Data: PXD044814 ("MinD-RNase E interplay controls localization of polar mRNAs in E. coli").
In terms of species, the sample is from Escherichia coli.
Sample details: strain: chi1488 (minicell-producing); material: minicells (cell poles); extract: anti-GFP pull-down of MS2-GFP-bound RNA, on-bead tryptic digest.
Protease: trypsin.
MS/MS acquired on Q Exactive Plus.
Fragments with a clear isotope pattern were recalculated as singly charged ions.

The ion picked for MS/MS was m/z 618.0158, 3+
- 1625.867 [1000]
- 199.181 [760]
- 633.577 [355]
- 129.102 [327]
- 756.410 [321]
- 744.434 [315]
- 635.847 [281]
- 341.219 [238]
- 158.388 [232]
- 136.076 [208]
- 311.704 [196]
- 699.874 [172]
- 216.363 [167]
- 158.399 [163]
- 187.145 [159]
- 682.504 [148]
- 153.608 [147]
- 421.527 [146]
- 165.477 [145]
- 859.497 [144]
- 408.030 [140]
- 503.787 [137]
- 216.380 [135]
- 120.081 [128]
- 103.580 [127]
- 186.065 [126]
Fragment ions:
859.497	y8
503.787	y9 2+ +F
635.847	y11 2+ +TY
699.874	y12 2+ +Q
756.410	y13 2+ +L
1625.867	y14 +N
341.219	b3 +LLN
199.181	a2
120.081	imm(F)
136.076	imm(Y)
Putative peptide: LLNLQTYFTAGVKEVR
ID confidence: 90%
Alternatives: nothing close
Share of listed intensity explained: 53%
Bond coverage: 6 of 15
From protein: Ribosome-binding ATPase YchF (ychF, P0ABU3)
Location: 276-291
Species: Escherichia coli
Neutral mass: 1851.026 Da